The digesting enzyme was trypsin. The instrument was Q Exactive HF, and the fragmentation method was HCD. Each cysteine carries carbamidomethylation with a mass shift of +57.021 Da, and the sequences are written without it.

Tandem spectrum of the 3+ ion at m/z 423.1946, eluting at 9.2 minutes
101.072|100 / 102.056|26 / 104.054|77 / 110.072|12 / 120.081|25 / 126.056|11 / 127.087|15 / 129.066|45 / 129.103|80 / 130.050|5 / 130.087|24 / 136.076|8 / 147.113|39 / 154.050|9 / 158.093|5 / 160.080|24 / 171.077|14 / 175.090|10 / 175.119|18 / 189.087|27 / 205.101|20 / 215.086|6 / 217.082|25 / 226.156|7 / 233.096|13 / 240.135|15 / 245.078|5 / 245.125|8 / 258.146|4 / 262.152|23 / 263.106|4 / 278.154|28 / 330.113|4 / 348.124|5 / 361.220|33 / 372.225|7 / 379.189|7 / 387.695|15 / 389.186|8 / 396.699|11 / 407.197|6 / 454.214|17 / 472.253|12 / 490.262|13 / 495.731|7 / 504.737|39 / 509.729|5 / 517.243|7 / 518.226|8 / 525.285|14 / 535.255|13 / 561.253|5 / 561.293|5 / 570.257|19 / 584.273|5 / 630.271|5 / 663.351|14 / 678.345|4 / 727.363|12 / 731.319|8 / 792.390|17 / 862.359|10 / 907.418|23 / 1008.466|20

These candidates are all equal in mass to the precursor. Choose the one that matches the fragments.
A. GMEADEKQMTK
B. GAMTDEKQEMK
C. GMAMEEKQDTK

The answer is B.

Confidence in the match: 99%
Assigned peaks: 147.11 -> y1; 278.15 -> y2; 407.20 -> y3; 535.26 -> y4; 663.35 -> y5; 792.39 -> y6; 396.70 -> y6++; 907.42 -> y7; 454.21 -> y7++; 1008.47 -> y8; 504.74 -> y8++; 570.26 -> y9++; 129.07 -> b2; 129.10 -> y1-H2O; 130.09 -> y1-NH3; 389.19 -> y3-H2O; 517.24 -> y4-H2O; 518.23 -> y4-NH3; 387.70 -> y6-H2O++; 495.73 -> y8-H2O++; 561.25 -> y9-H2O++; 101.07 -> a2; 189.09 -> TD-CO internal; 205.10 -> MT-CO internal; 215.09 -> MT-H2O internal; 217.08 -> TD internal; 233.10 -> MT internal; 240.14 -> EK-H2O internal; 245.08 -> DE internal; 258.15 -> EK internal; 330.11 -> MTD-H2O internal; 348.12 -> MTD internal; 102.06 -> E immonium; 104.05 -> M immonium